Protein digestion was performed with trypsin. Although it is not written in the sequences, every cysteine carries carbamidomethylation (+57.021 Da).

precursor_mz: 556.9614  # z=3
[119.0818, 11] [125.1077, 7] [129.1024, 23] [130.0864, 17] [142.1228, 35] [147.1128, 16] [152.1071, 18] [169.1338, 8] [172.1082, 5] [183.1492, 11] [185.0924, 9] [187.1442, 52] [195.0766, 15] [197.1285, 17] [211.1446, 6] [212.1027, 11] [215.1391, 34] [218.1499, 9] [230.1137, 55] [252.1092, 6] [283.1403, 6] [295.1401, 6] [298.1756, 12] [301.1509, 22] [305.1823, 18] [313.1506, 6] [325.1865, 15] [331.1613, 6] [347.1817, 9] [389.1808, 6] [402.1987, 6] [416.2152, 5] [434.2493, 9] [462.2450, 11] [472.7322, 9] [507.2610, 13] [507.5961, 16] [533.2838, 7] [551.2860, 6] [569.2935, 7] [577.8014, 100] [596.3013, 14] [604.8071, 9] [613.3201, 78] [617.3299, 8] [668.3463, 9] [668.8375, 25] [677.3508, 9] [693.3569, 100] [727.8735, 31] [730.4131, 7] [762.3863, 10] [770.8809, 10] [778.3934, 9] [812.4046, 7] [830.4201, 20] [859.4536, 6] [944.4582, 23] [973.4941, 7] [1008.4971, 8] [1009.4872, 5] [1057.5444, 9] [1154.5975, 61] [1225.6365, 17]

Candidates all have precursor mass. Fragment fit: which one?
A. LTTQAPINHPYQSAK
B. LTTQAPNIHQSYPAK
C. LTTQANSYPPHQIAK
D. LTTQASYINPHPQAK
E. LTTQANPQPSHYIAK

Pick A, LTTQAPINHPYQSAK.

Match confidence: 0.99
Ions assigned: 129.1024 = y1-H2O; 130.0864 = y1-NH3; 147.1128 = y1; 183.1492 = int PI-CO; 187.1442 = a2; 197.1285 = b2-H2O; 211.1446 = int PI; 212.1027 = int TQ-H2O; 215.1391 = b2; 218.1499 = y2; 230.1137 = int TQ; 252.1092 = int NH; 283.1403 = int TQA-H2O; 298.1756 = b3-H2O; 301.1509 = int TQA; 305.1823 = y3; 313.1506 = int TTQ-H2O; 325.1865 = int PIN; 331.1613 = int TTQ; 347.1817 = y6++; 389.1808 = int PYQ; 402.1987 = int TTQA; 416.2152 = y4-NH3; 462.2450 = int PINH; 472.7322 = y8++; 551.2860 = precursor-NH3+++; 569.2935 = y10-NH3++; 577.8014 = y10++; 596.3013 = y5; 604.8071 = y11-NH3++; 613.3201 = y11++; 668.3463 = y12-H2O++; 668.8375 = y12-NH3++; 677.3508 = y12++; 693.3569 = y6; 727.8735 = y13++; 778.3934 = y14++; 812.4046 = y7-H2O; 830.4201 = y7; 944.4582 = y8; 1057.5444 = y9; 1154.5975 = y10; 1225.6365 = y11